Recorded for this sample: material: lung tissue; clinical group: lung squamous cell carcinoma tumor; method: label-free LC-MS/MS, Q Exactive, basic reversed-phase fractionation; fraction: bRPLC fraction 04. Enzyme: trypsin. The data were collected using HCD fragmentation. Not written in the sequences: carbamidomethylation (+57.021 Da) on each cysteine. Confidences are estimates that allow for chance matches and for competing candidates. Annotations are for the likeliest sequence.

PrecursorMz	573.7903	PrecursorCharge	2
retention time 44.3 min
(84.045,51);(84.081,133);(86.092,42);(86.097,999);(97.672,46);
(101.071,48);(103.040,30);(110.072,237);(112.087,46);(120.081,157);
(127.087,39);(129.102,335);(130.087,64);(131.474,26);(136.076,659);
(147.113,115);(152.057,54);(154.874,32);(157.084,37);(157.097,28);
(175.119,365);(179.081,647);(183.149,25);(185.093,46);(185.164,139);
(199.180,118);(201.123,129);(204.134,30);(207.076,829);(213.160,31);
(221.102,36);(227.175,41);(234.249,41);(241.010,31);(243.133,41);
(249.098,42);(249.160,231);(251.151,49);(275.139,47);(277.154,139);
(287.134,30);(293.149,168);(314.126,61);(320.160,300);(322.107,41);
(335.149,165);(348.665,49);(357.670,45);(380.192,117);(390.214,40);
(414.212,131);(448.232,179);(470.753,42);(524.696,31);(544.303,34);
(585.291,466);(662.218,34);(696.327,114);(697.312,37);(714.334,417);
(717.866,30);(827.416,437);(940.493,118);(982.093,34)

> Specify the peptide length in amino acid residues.
Residues: 8.

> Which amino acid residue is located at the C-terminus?
R, arginine.

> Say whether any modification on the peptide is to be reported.
Yes - carbamylation on the N-terminus.

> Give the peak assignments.
175.119: y1 +R
335.149: y2 +C
448.232: y3 +L
585.291: y4 +H
293.149: y4(2+)
714.334: y5 +E
357.670: y5(2+)
827.416: y6 +L
414.212: y6(2+)
940.493: y7 +L
470.753: y7(2+)
207.076: b1 +(carb)-Y
320.160: b2 +L
696.327: y5-H2O
697.312: y5-NH3
348.665: y5-H2O(2+)
179.081: a1
199.180: int LL-CO
227.175: int LL
243.133: int LE
251.151: int HL
380.192: int LEH
84.045: E-H2O immonium
86.097: L/I immonium
110.072: H immonium
112.087: R-NH3 immonium
136.076: Y immonium

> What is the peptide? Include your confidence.
(carb)-YLLEHLCR
Posterior probability: 99%
Lower-ranked matches: none